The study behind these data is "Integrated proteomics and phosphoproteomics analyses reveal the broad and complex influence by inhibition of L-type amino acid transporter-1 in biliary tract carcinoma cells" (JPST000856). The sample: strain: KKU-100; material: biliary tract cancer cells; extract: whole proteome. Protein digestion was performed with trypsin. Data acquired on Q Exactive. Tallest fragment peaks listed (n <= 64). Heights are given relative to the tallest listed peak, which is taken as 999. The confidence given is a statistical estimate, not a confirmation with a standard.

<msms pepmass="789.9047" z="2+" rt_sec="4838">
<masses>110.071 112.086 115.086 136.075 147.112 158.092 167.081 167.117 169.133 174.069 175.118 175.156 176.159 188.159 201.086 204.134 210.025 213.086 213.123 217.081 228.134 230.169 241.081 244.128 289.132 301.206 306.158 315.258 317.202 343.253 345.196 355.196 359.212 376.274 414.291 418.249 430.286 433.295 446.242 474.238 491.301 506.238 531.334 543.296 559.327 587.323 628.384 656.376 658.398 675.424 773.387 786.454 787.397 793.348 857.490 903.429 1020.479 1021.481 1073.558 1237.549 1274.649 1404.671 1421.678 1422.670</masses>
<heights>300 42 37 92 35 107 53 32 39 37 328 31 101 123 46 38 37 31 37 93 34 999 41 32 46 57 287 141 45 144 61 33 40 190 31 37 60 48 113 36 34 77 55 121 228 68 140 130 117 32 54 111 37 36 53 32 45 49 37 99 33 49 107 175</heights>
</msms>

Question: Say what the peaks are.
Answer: y1 = 175.12, y2 = 306.16, y4 = 506.24, y7 = 793.35, y9 = 1020.48, b1 = 343.25, b2 = 430.29, b3 = 559.33, b4 = 658.40, b5 = 786.45, b6 = 857.49, b8 = 1073.56, b11 = 1404.67, y1-NH3 = 158.09, y2-NH3 = 289.13, a1 = 315.26, a3 = 531.33, R-NH3 immonium = 112.09, intact tag = 230.17, y9 M+1 = 1021.48

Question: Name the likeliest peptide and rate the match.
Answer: [+229.1629]-LSEVQASEAEMR - high

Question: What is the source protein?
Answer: Probable ATP-dependent RNA helicase DHX37 (DHX37, Q8IY37), residues 100 to 111.

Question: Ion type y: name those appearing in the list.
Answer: y1, y2, y4, y7 and y9.